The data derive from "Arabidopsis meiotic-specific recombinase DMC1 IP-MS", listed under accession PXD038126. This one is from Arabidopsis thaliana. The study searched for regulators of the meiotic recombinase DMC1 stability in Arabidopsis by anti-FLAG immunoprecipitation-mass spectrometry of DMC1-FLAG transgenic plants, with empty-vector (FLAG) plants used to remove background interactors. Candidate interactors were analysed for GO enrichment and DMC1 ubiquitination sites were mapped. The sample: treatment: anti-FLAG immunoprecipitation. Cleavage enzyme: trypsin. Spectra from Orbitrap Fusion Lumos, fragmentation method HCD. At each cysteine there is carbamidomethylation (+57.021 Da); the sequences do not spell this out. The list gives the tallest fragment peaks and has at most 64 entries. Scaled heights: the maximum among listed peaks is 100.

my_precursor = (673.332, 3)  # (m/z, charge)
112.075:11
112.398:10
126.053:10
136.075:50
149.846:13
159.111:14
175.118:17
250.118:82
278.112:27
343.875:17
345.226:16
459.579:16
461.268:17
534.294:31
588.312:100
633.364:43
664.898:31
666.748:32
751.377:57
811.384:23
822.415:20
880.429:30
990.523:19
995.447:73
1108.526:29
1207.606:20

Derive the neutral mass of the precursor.
That works out to 2016.974 Da: (m/z − 1.00728) × 3.

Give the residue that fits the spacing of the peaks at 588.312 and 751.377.
Spacing 163.065 -> tyrosine (Y), residue mass 163.063.

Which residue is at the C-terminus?
That is arginine (R).

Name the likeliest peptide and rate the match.
NYPPPLEVIDEYGADAVR
Chance of being right: 99%

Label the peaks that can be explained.
136.075 (imm Y), 175.118 (y1), 250.118 (a2), 278.112 (b2), 345.226 (y3), 534.294 (int(PPPLE)), 588.312 (y6), 633.364 (int(PPPLEV)), 751.377 (y7), 811.384 (b7), 822.415 (y15^2+), 880.429 (y8), 995.447 (y9), 1108.526 (y10), 1207.606 (y11)

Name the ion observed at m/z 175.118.
You are looking at y1 at m/z 175.118, which corresponds to the last residue (R), charge 1+.